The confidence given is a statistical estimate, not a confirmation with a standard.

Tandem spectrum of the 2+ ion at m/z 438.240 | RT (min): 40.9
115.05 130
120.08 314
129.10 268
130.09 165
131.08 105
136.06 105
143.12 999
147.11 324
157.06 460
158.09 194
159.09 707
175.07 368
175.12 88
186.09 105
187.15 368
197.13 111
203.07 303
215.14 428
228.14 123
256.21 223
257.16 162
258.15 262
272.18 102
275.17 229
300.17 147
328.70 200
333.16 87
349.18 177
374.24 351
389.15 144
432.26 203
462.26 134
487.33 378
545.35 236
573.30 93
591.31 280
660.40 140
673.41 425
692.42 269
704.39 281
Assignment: SDWLVQK
Est. probability: 0.99
Theoretical neutral mass: 874.4549 Da | Bonds covered: 5 of 6 | Neutral mass: 874.465 Da
Fragment annotation:
159.09 → W immonium
673.41 → y5
487.33 → y4
175.07 → a2
374.24 → y3
147.11 → y1
203.07 → b2
129.10 → y1-H2O
258.15 → y2-NH3
275.17 → y2
328.70 → y5-NH3++
130.09 → y1-NH3
257.16 → y2-H2O
389.15 → b3

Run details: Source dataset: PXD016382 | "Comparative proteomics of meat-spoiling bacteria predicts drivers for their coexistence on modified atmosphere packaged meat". Sample details: material: bacterial cells; medium: meat simulation medium; time: exponential growth phase. Protease: trypsin. Run on Q Exactive HF-X, fragmented with HCD.